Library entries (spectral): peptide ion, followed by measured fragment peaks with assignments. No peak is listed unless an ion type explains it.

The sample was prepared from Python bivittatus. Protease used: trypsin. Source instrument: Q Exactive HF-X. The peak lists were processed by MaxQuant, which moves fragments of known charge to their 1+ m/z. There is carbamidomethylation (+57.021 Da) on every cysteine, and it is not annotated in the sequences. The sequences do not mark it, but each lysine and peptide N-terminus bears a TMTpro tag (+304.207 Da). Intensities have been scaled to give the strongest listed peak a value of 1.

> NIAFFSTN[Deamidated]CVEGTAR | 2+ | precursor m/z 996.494
BEGIN PEAKS
175.119, 0.11 y1
305.214, 0.08 cleaved tag
391.262, 0.03 a1
404.225, 0.20 y4
419.257, 0.30 b1
504.347, 0.09 a2
532.342, 0.16 b2
533.267, 0.03 y5
575.384, 0.02 a3
603.379, 0.24 b3
722.453, 0.03 a4
750.447, 0.18 b4
775.343, 0.04 y7-NH3
792.366, 1.00 y7
889.382, 0.02 y8-H2O
897.516, 0.11 b5
907.394, 0.19 y8
984.545, 0.02 b6
1008.442, 0.03 y9
1067.585, 0.02 b7-H2O
1085.595, 0.03 b7
1095.473, 0.11 y10
1200.620, 0.14 b8
1242.542, 0.13 y11
1389.611, 0.14 y12
END PEAKS
Estimated probability: 0.99